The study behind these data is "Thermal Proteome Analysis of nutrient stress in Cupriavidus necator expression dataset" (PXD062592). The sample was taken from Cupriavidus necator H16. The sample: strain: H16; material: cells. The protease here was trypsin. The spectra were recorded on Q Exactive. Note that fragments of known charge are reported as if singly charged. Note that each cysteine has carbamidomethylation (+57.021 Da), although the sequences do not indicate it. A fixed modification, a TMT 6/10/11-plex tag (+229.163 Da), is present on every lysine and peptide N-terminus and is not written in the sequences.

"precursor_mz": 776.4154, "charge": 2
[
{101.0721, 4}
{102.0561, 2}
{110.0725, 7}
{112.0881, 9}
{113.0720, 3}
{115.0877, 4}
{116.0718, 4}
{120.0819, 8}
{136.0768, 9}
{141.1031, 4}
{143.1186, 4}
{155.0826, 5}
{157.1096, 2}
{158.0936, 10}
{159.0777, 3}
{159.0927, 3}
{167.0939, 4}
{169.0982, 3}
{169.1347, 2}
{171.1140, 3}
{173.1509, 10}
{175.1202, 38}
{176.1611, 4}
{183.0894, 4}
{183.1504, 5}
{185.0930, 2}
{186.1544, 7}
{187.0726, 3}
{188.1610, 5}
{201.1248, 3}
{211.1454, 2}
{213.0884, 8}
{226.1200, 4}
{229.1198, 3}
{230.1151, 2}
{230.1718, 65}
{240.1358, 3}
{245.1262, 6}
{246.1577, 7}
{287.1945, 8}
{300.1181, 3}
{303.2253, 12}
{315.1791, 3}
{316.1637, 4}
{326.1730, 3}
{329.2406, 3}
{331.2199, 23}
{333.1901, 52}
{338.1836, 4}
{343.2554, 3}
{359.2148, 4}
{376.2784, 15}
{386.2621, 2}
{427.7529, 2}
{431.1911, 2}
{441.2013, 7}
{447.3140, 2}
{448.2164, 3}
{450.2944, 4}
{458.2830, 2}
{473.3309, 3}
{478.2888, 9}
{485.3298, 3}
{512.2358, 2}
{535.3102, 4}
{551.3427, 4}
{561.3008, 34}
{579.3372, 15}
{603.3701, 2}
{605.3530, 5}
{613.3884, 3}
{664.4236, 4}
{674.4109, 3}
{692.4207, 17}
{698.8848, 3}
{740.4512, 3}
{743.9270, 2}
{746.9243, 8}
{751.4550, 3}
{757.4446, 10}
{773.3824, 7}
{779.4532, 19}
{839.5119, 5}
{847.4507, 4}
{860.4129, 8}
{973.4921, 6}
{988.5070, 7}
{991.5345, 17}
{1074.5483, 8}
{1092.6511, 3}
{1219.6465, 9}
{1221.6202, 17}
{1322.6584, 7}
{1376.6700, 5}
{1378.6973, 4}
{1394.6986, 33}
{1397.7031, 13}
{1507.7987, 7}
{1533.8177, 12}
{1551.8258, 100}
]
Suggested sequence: TFTLSPDLDASR
Estimated confidence: high
PTMs: only the fixed ones; Calculated mass: 1550.8143 Da; Matched intensity: 62%; Bonds covered: 9 of 11; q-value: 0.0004; Source protein: Hsp20/alpha crystallin family protein (ibpA2, Q0KBR2); Protein positions: 100-111; Protein's organism: Cupriavidus necator; Order not fixed by the main ion series: P6-D7, A10-S11
What each peak is: 112.0881 R-NH3 immonium, 120.0819 F immonium, 157.1096 y(1)-H2O, 158.0936 y(1)-NH3, 175.1202 y(1), 230.1718 tag ion, 245.1262 y(2)-NH3, 300.1181 int(SPD), 303.2253 a(1), 315.1791 y(3)-H2O, 316.1637 y(3)-NH3, 326.1730 int(PDL), 331.2199 b(1), 333.1901 y(3), 431.1911 y(4)-NH3, 441.2013 int(PDLD), 448.2164 y(4), 450.2944 a(2), 478.2888 b(2), 512.2358 int(PDLDA), 551.3427 a(3), 561.3008 y(5), 579.3372 b(3), 664.4236 a(4), 674.4109 b(4)-H2O, 692.4207 b(4), 751.4550 a(5), 773.3824 y(7), 779.4532 b(5), 860.4129 y(8), 973.4921 y(9), 991.5345 b(7), 1074.5483 y(10), 1219.6465 b(9), 1221.6202 y(11), 1551.8258 parent